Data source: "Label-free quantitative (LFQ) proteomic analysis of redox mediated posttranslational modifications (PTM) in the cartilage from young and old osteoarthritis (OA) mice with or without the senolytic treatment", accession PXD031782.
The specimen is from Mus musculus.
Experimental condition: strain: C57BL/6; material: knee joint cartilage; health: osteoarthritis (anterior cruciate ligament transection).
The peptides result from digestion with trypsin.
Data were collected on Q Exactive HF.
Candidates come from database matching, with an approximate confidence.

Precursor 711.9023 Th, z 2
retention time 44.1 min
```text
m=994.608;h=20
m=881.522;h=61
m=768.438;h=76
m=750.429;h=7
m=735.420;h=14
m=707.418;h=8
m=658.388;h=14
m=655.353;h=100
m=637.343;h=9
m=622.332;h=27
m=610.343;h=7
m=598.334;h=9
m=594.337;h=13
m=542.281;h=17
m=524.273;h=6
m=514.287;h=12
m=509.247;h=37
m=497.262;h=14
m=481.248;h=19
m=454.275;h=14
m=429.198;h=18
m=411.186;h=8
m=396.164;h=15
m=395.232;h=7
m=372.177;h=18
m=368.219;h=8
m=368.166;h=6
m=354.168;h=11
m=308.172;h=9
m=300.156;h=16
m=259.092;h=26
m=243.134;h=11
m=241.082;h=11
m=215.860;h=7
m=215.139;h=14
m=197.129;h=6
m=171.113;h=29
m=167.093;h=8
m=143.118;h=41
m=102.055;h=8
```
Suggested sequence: GLEELLIGGSH(+57.02)LK - likely
Observed mass: 1421.790 Da
Assigned peaks: 655.35 [y6], 881.52 [y8], 143.12 [a2], 171.11 [b2], 259.09 [internal EE], 994.61 [y9], 429.20 [b4], 372.18 [internal LEE], 542.28 [b5], 300.16 [b3], 396.16 [internal GGSH(+57.02)], 215.14 [internal LE-CO], 454.28 [y3], 514.29 [a5], 241.08 [internal EE-H2O], 243.13 [internal LE], 354.17 [internal LEE-H2O], 598.33 [y5], 308.17 [internal H(+57.02)L], 411.19 [b4-H2O], 102.06 [immonium E], 750.43 [b7-H2O], 524.27 [b5-H2O]